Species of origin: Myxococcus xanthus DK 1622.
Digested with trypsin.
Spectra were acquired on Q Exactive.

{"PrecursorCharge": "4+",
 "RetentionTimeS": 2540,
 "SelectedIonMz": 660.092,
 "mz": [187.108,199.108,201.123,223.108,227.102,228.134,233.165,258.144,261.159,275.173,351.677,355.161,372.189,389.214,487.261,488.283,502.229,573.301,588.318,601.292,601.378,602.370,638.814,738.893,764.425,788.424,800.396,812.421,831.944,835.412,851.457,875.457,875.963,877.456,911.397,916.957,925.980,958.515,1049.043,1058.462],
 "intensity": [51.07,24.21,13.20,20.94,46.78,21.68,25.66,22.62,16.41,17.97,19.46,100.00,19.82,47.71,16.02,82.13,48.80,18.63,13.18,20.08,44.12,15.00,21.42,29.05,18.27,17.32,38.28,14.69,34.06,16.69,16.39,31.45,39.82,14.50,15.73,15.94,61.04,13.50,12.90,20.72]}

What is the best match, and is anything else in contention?
SVPEQFVTSSVVRPDSASYIVNQK
Probability: 0.99

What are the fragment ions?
{"y2": 275.173, "y3": 389.214, "y4": 488.283, "y6": 764.425, "y7": 851.457, "y13²⁺": 738.893, "y14²⁺": 788.424, "y15²⁺": 831.944, "y16²⁺": 875.457, "y17²⁺": 925.980, "y19²⁺": 1049.043, "b2": 187.108, "y2-NH3": 258.144, "y3-NH3": 372.189, "int PE-CO": 199.108, "int VT": 201.123, "int PE": 227.102, "int PEQ": 355.161, "int PEQF": 502.229, "int PEQFV": 601.292, "y16²⁺+i": 875.963}

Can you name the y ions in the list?
y2, y3, y4, y6, y7, y13, y14, y15, y16, y17 and y19.

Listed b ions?
b2.